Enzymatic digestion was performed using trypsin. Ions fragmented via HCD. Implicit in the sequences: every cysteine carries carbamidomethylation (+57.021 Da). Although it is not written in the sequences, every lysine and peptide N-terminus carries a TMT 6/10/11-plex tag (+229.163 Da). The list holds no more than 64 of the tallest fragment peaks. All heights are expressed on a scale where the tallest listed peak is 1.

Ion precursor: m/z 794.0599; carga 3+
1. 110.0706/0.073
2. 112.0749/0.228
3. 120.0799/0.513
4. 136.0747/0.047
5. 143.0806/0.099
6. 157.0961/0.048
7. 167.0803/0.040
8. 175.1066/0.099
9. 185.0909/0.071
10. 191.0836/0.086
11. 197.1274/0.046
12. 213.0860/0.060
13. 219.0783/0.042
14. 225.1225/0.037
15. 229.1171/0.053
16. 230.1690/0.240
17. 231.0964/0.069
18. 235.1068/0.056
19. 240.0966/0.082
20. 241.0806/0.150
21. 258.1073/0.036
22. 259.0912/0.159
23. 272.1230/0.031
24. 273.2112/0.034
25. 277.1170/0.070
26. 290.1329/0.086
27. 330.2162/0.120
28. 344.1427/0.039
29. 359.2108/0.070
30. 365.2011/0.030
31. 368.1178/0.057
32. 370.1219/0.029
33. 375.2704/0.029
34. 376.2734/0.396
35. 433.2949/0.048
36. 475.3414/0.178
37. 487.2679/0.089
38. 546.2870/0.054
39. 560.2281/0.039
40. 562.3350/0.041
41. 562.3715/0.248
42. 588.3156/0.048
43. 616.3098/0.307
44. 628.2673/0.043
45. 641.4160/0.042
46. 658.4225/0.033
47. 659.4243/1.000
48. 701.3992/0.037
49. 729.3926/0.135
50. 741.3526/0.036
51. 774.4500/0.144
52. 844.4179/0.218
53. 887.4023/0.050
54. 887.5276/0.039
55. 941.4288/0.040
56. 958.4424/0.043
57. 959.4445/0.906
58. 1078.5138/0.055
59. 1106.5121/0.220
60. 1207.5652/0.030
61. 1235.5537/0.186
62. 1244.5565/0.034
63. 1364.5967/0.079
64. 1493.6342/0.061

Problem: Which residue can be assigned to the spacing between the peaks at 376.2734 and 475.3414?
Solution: Measured gap 99.0680 versus residue mass 99.0684: a match to valine (V).

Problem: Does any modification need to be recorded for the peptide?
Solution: None to report.

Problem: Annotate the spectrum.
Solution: 659.42 y4; 959.44 b6; 120.08 imm F; 376.27 y1; 616.31 b3; 562.37 y3; 230.17 tag ion; 1106.51 b7; 844.42 b5; 1235.55 b8; 475.34 y2; 259.09 int. EE; 241.08 int. EE-H2O; 774.45 y5; 729.39 b4; 330.22 y4 2+; 487.27 b2; 240.10 int. QE-H2O; 1364.60 b9; 185.09 int. PS; 277.12 int. FE; 359.21 b1; 231.10 int. EE-CO; 1493.63 b10; 213.09 int. DP; 1078.51 a7; 229.12 int. LD; 157.10 int. PS-CO; 588.32 a3; 641.42 y4-H2O; 167.08 int. PS-H2O; 941.43 b6-H2O; 887.53 y6; 344.14 int. LDD; 701.40 a4; 258.11 int. QE; 1207.57 a8

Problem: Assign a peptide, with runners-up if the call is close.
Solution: EQELDDFEEELDPSVK
Confidence: 0.99
Also possible: none in contention
Likely co-fragmented peptide: NAMPEDIDEYAVEIEGK (3+), giving 433.29 y2; 546.29 b3; 562.34 y3; 887.40 b6; 1244.56 b9